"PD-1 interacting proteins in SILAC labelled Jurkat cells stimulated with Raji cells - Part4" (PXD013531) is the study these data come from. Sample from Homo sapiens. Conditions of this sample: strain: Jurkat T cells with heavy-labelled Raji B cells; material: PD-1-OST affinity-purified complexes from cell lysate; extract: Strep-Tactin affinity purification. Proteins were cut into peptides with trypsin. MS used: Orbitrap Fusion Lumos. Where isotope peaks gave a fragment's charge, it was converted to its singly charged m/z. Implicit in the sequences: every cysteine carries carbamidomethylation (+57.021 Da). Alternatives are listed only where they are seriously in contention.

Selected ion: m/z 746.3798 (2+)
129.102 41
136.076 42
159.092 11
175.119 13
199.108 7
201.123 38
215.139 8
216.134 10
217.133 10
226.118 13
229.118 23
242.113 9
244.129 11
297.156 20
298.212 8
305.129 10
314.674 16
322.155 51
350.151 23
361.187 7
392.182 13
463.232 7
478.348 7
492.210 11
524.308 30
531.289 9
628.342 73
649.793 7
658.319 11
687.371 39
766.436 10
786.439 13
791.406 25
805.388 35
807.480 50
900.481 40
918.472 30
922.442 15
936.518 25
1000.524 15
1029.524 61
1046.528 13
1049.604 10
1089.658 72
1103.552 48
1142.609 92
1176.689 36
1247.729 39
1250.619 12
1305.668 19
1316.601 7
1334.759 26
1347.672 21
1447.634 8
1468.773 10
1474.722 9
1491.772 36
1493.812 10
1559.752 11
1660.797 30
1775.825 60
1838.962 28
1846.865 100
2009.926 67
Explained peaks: 298.212 y2 +LR[Label:13C(6)15N(4)], 524.308 y4 +PE, 687.371 y5 +Y, 786.439 y6 +V, 900.481 y7 +N, 1029.524 y8 +E, 1142.609 y9 +L, 1305.668 y10 +Y, 350.151 b2 +WY, 463.232 b3 +L, 805.388 b6 +ENV, 322.155 a2, 136.076 imm Y, 159.092 imm W
Top candidate: WYLENVYPELR[Label:13C(6)15N(4)] - confident
Molecular formula: C65[13C]6H100N12[15N]4O19; Matched intensity: 28%; Cleavages seen: 8 of 10; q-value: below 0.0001; Protein's organism: Homo sapiens; Precursor neutral mass: 1490.745 Da